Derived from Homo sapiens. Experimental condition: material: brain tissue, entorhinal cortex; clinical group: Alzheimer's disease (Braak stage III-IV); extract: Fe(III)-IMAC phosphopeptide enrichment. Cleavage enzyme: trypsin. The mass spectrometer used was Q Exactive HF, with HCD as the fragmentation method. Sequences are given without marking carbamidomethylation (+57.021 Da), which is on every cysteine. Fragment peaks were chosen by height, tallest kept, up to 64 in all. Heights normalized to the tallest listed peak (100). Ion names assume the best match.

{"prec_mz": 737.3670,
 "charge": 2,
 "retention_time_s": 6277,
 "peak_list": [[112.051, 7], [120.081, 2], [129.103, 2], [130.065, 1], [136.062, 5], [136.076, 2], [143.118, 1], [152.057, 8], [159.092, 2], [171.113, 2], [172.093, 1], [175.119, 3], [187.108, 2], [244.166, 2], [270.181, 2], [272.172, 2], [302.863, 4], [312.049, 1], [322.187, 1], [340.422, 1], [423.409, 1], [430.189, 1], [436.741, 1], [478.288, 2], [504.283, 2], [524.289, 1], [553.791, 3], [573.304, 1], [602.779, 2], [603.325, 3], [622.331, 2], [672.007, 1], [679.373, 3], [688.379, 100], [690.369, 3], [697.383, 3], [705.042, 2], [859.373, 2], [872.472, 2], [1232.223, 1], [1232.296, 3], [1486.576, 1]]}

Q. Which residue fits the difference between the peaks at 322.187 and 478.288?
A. Observed difference: 156.101. Matching residue: arginine (R). Residue mass: 156.101.

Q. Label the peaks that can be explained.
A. 175.119 y1 +R; 322.187 y2 +F; 478.288 y3 +R; 690.369 y5 +PD; 602.779 y9^2; 171.113 b2 +GI; 270.181 b3 +V; 504.283 b5 +YA; 872.472 y7-98; 436.741 y7-98^2; 553.791 y9-98^2; 603.325 y10-98^2; 143.118 a2; 688.379 prec-98^2; 120.081 imm F; 136.076 imm Y

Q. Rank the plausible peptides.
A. GIVYAIS(ph)PDRFR - 0.99

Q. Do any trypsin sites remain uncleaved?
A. Missed cleavage count: 1; located after R10.

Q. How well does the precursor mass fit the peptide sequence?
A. Against the calculated m/z of 737.3661, the error is +1.2 ppm.